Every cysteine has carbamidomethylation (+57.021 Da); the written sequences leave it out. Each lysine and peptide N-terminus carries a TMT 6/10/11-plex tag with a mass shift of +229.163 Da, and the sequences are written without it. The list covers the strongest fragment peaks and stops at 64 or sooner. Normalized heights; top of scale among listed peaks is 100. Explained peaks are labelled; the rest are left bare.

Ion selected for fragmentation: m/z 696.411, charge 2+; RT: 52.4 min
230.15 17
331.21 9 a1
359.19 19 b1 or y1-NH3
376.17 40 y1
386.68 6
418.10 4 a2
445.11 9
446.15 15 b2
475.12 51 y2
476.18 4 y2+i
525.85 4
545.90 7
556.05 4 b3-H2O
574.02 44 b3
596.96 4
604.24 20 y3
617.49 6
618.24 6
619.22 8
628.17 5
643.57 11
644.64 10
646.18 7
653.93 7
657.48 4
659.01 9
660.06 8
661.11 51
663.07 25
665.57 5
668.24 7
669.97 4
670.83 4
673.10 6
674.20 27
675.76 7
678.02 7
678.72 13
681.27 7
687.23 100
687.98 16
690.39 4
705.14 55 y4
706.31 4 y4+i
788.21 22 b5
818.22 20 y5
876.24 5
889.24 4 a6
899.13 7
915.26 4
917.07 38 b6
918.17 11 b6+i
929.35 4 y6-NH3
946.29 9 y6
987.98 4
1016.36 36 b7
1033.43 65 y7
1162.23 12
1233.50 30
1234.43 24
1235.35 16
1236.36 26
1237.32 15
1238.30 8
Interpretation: ESQITEVK
Confidence in the match: 0.99
Not ruled out: none
Modified residues: only the fixed ones
Formula: C55[13C]8H108N12[15N]2O20
Monoisotopic mass: 1390.8073 Da
Cleavages seen: 7 of 7
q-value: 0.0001
Organism: Mus musculus
Stretches of unproven order: none

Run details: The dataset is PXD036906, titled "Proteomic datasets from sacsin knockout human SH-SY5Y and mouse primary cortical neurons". Material from Mus musculus was analysed. Peptides were generated by digestion with trypsin. Acquired with CID fragmentation. Fragment masses are of low resolution, good to about 0.5 m/z.